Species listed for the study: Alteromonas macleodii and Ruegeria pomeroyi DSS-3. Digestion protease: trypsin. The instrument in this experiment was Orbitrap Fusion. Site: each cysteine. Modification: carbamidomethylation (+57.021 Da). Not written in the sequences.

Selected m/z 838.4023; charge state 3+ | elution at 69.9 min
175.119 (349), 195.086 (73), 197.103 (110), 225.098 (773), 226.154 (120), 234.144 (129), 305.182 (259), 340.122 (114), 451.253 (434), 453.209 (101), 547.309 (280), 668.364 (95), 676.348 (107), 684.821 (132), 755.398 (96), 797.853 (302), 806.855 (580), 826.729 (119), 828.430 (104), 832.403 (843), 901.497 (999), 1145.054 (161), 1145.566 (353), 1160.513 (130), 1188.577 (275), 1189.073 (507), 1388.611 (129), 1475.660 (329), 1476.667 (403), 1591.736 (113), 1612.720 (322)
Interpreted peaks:
| m/z | ion |
|---|---|
| 234.144 | y2 |
| 305.182 | y3 |
| 547.309 | y5 |
| 676.348 | y6 |
| 901.497 | y8 |
| 451.253 | y8^2 |
| 1145.566 | y10 |
| 1591.736 | y14 |
| 1145.054 | y20^2 |
| 1188.577 | y21^2 |
| 225.098 | b2 |
| 340.122 | b3 |
| 453.209 | b4 |
| 684.821 | b12^2 |
| 1612.720 | b14 |
| 806.855 | b14^2 |
| 797.853 | b14-H2O^2 |
| 197.103 | a2 |
| 832.403 | prec-H2O^3 |
| 226.154 | internal PK |
| 668.364 | internal PKELEA |
| 1189.073 | y21^2+i |
Peptide call: HSDIAELRDTTEEDPKELEASK (firm)
Bonds covered: 11 of 21
Protein match: Succinate--CoA ligase [ADP-forming] subunit beta (sucC, Q5LXC4)
Organism: Ruegeria pomeroyi
Measured neutral mass: 2512.185 Da
Order not fixed by the main ion series: A5-R8, D9-E12, E13-D14, P15-K16, L18-E19, S21-K22